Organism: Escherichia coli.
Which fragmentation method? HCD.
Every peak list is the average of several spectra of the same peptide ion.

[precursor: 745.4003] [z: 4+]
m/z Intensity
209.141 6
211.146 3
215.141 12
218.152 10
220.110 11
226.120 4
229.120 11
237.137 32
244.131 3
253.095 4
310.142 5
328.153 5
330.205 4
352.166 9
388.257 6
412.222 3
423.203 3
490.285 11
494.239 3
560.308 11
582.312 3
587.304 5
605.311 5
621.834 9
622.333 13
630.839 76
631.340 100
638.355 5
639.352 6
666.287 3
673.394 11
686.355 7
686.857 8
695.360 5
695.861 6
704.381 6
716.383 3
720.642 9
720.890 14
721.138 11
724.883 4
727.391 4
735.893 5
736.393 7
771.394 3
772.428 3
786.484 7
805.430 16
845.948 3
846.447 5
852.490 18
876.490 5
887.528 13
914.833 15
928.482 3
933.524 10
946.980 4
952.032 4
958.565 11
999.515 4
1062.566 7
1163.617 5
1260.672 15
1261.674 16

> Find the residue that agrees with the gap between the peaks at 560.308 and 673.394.
Taking the difference yields 113.086, in agreement with leucine or isoleucine (L/I), residue mass 113.084.

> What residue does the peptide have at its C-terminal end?
K (lysine).

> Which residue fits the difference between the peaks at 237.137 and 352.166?
Gap of 115.029 observed, consistent with residue mass 115.027 for aspartate (D).

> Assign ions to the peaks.
- a2, 209.14
- y2, 218.15
- b2, 237.14
- b3, 352.17
- y4, 388.26
- b12³⁺, 412.22
- b4, 423.20
- b5, 494.24
- y6, 560.31
- b7, 666.29
- y7, 673.39
- y28⁴⁺, 720.64
- y28⁴⁺+i, 720.89
- y28⁴⁺+2i, 721.14
- b14²⁺, 724.88
- b15-H2O²⁺, 772.43
- y8, 786.48
- b16²⁺, 845.95
- b16²⁺+i, 846.45
- y26³⁺, 876.49
- y9, 887.53
- y27³⁺, 914.83
- b18²⁺, 946.98
- y10, 958.57

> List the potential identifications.
VHDAAGDIVSLRDVIESDKATLLGDAVAK (99%)